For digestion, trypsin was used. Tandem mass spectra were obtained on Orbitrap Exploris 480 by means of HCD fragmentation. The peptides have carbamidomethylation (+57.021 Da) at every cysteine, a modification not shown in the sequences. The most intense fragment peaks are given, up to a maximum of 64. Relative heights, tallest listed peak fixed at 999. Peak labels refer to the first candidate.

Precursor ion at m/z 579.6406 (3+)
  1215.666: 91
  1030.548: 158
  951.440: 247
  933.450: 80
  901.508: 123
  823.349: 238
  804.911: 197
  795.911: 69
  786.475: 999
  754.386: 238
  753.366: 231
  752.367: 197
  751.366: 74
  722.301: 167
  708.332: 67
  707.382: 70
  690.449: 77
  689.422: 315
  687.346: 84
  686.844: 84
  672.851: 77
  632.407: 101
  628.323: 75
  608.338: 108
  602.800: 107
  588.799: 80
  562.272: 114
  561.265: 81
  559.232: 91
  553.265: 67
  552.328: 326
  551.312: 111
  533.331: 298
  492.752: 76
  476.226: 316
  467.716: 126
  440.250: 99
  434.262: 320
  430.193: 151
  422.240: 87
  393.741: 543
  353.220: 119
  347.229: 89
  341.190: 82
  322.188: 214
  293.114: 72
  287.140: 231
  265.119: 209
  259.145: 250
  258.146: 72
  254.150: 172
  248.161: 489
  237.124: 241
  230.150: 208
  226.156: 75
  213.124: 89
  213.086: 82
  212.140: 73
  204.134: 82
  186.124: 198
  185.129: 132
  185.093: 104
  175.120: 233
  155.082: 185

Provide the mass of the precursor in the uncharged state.
A neutral mass of 1735.900 Da follows from (m/z − 1.00728) × 3.

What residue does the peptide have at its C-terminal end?
That is lysine (K).

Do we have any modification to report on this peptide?
None to report.

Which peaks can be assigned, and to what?
155.082  internal PG
185.093  internal DP-CO
186.124  internal GK
212.140  b2-H2O
213.086  internal DP
213.124  b2-NH3
230.150  b2
237.124  internal TY-CO
248.161  y2
254.150  internal PGV
258.146  internal KE
265.119  internal TY
293.114  internal YE
347.229  y3
353.220  internal PGVV
393.741  y8^2+
430.193  internal GKED
434.262  y4
440.250  internal PGVVS
467.716  b8-NH3^2+
476.226  b8^2+
533.331  y5
553.265  b10^2+
561.265  b5-H2O
602.800  b11^2+
608.338  y12^2+
632.407  y6
672.851  y13^2+
686.844  b13-H2O^2+
687.346  b13-NH3^2+
689.422  y7
707.382  b6
754.386  y14^2+
786.475  y8
795.911  b15^2+
804.911  y15^2+
901.508  y9
951.440  b8
1030.548  y10
1215.666  y12

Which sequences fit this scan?
1) KTYEGKEDPGVVSVTK (secure, 99%)

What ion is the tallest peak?
m/z 786.475 is y8: the last 8 residues (PGVVSVTK), charge 1+.